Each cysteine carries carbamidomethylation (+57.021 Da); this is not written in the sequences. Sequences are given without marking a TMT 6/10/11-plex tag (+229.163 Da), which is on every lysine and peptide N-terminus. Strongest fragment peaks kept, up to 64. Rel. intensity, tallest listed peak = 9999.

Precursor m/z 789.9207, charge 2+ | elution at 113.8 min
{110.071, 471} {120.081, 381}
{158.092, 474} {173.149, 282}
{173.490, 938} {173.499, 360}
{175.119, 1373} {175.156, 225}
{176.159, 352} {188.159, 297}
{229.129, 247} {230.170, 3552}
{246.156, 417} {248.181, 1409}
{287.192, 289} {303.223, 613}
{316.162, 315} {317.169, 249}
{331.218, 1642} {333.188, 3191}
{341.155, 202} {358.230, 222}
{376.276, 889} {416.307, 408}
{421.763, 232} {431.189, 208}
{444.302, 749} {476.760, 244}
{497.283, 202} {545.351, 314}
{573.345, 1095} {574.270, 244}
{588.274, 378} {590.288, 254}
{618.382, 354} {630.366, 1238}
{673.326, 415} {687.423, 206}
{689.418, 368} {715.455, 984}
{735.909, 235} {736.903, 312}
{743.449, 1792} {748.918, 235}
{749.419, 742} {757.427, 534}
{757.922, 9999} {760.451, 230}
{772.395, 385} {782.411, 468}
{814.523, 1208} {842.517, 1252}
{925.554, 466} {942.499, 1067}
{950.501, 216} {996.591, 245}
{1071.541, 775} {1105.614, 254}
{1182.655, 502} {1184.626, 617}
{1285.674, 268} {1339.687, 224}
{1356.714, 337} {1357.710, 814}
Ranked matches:
- TIEGIVM[Oxidation]AADSAR (99%)
Modified residues: oxidation on M7
Formula: C63[13C]4H116N17[15N]O23S
Theoretical neutral mass: 1577.8286 Da
Precursor error: -1.1 ppm
Explained intensity: 72%
Backbone bonds with an ion: 10 of 12
Protein: Sarcalumenin (SRL, F1RK48)
What each peak is:
* 158.092 = y1-NH3
* 175.119 = y1
* 229.129 = y2-NH3
* 230.170 = intact tag
* 246.156 = y2
* 303.223 = a1
* 316.162 = y3-NH3
* 331.218 = b1
* 333.188 = y3
* 416.307 = a2
* 431.189 = y4-NH3
* 444.302 = b2
* 545.351 = a3
* 573.345 = b3
* 590.288 = y6
* 630.366 = b4
* 673.326 = y7-CH4SO
* 715.455 = a5
* 743.449 = b5
* 757.922 = prec-CH4SO++
* 772.395 = y8-CH4SO
* 814.523 = a6
* 842.517 = b6
* 925.554 = b7-CH4SO
* 942.499 = y10-CH4SO
* 996.591 = b8-CH4SO
* 1071.541 = y11-CH4SO
* 1182.655 = b10-CH4SO
* 1184.626 = y12-CH4SO

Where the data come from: Sample organism: Sus scrofa domesticus. The sample: strain: Large White; material: myocardial tissue. The proteins were cleaved with trypsin. The mass spectrometer used was Orbitrap Fusion, with HCD as the fragmentation method.